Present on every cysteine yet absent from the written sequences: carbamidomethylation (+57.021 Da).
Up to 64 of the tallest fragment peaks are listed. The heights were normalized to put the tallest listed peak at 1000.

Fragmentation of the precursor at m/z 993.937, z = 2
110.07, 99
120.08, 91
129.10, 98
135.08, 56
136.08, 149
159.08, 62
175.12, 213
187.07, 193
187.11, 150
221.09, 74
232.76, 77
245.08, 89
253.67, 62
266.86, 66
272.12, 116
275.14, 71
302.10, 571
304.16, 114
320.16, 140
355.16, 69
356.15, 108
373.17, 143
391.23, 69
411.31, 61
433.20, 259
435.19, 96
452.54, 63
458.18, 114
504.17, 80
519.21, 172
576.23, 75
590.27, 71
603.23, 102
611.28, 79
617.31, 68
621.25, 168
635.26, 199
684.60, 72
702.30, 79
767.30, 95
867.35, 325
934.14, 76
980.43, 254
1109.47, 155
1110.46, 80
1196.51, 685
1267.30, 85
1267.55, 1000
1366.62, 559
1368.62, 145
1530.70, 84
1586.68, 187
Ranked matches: {"GEDVGYVASEITMSDEER": "99%"}
Elemental formula: C81H127N21O35S
Monoisotopic mass: 1985.8524 Da
Cleavages seen: 13 of 17
Organism: Homo sapiens
Measured neutral mass: 1985.859 Da
Order taken from the database: G1-E2, V4-G5, T12-M13, S14-D15
Matched peaks:
mz,ion
136.08,imm(Y)
159.08,a2+
175.12,y1+
187.07,b2+
221.09,internal GY
245.08,internal ED
272.12,internal DVG
302.10,b3+
304.16,y2+
320.16,internal VGY
433.20,y3+
435.19,internal DVGY
458.18,b5+
603.23,b6-H2O+
621.25,b6+
635.26,y5+
702.30,b7-H2O+
867.35,y7+
980.43,y8+
1109.47,y9+
1196.51,y10+
1267.55,y11+
1366.62,y12+

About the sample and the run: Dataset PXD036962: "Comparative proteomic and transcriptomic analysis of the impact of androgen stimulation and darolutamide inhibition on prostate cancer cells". The sample material stems from Homo sapiens. VCaP cells lysed in 5% SDS, trypsin digestion (S-trap), high-pH reverse phase fractionation into 6 fractions, 2 h nanoLC-MS/MS on Q Exactive Plus, label-free quantification with MaxQuant. Conditions of this sample: strain: VCaP; material: prostate cancer cell line. Cleaved with trypsin. For these measurements the instrument was Q Exactive Plus and fragmentation was done by HCD.